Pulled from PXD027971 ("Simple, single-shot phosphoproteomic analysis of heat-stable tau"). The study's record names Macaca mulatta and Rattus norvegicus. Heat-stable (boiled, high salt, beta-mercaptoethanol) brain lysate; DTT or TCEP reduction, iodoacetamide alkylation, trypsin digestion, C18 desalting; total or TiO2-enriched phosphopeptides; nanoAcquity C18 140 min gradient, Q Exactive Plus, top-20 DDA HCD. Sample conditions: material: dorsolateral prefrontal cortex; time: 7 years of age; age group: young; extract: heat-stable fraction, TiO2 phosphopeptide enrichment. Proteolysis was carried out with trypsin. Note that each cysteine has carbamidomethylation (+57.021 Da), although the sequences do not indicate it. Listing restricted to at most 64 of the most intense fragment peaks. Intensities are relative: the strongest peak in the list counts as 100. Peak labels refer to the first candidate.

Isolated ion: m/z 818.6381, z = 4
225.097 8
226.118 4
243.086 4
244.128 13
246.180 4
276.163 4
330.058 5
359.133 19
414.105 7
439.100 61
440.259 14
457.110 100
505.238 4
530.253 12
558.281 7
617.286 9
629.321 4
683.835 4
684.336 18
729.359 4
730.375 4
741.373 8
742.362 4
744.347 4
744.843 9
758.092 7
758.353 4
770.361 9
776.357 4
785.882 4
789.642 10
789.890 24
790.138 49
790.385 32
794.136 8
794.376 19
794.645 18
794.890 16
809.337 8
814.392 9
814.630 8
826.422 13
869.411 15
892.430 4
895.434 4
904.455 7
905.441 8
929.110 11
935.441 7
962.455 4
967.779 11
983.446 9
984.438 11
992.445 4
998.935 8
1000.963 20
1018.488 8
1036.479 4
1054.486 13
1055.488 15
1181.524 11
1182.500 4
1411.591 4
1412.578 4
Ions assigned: 246.180 is y2 | 440.259 is y4 | 684.336 is y6 | 869.411 is y8 | 983.446 is y9 | 1054.486 is y10 | 683.835 is y13++ | 244.128 is b3 | 558.281 is b6 | 629.321 is b7 | 741.373 is b16++ | 826.422 is b18++ | 794.376 is y7-H2O | 1036.479 is y10-H2O | 226.118 is b3-H2O | 904.455 is b20-H3PO4++ | 794.136 is p-H3PO4++++ | 814.392 is p-NH3++++ | 1055.488 is y10 isotope
Putative IDs:
1) TAAKGEAAAERPGEAAVAS(ph)SPSKANGQEN(deam)GHVK	probable
PTMs: phosphorylation on S19 and deamidation on N29 | Formula: C131H216N43O53P | Theoretical neutral mass: 3270.5266 Da | Precursor error: -1.0 ppm | Share of listed intensity explained: 25% | Measured neutral mass: 3270.523 Da | Residues whose order the peaks leave open: T1-A3, K4-E6, A8-A16, V17-A18, S19-S20, P21-K23, G26-Q27, E28-N29, G30-H31, V32-K33